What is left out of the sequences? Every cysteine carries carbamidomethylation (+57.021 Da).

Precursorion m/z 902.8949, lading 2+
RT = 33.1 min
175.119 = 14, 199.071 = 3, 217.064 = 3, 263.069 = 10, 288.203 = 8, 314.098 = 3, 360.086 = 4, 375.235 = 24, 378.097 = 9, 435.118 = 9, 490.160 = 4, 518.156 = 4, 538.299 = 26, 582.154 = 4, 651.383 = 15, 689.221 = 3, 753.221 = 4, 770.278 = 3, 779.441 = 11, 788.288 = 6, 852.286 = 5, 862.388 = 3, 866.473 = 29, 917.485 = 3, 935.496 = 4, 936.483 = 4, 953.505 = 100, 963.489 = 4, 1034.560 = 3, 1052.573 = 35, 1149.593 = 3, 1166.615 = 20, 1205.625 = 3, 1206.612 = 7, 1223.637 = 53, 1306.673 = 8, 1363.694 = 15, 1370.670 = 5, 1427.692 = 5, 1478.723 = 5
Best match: M(ox)DDGM(ox)GNVSSQLYSLR
Probability: 99%
Explained intensity: 96% | Bonds covered: 14 of 15 | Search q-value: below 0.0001 | From protein: Uncharacterized protein (Fjoh_0609, A5FMC3) | Position in protein: 104-119 | Taxon: Flavobacterium johnsoniae | Measured neutral mass: 1803.775 Da
Interpreted peaks:
175.119 = 14 = y1, 199.071 = 3 = b2-CH4SO, 217.064 = 3 = ?, 263.069 = 10 = b2, 288.203 = 8 = y2, 314.098 = 3 = b3-CH4SO, 360.086 = 4 = b3-H2O, 375.235 = 24 = y3, 378.097 = 9 = b3, 435.118 = 9 = b4, 490.160 = 4 = ?, 518.156 = 4 = b5-CH4SO, 538.299 = 26 = y4, 582.154 = 4 = b5, 651.383 = 15 = y5, 689.221 = 3 = b7-CH4SO, 753.221 = 4 = b7, 770.278 = 3 = ?, 779.441 = 11 = y6, 788.288 = 6 = b8-CH4SO, 852.286 = 5 = b8, 862.388 = 3 = ?, 866.473 = 29 = y7, 917.485 = 3 = ?, 935.496 = 4 = y8-H2O, 936.483 = 4 = y8-NH3, 953.505 = 100 = y8, 963.489 = 4 = ?, 1034.560 = 3 = y9-H2O, 1052.573 = 35 = y9, 1149.593 = 3 = y10-NH3, 1166.615 = 20 = y10, 1205.625 = 3 = y11-H2O, 1206.612 = 7 = y11-NH3, 1223.637 = 53 = y11, 1306.673 = 8 = y12-CH4SO, 1363.694 = 15 = y13-CH4SO, 1370.670 = 5 = y12, 1427.692 = 5 = y13, 1478.723 = 5 = y14-CH4SO

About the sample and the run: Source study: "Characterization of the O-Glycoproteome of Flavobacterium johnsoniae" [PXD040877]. Sample: Flavobacterium johnsoniae UW101. Sample conditions: strain: UW101; extract: SDS-PAGE gel bands, trypsin digest. The peptides result from digestion with trypsin. Which instrument? Orbitrap Fusion Lumos.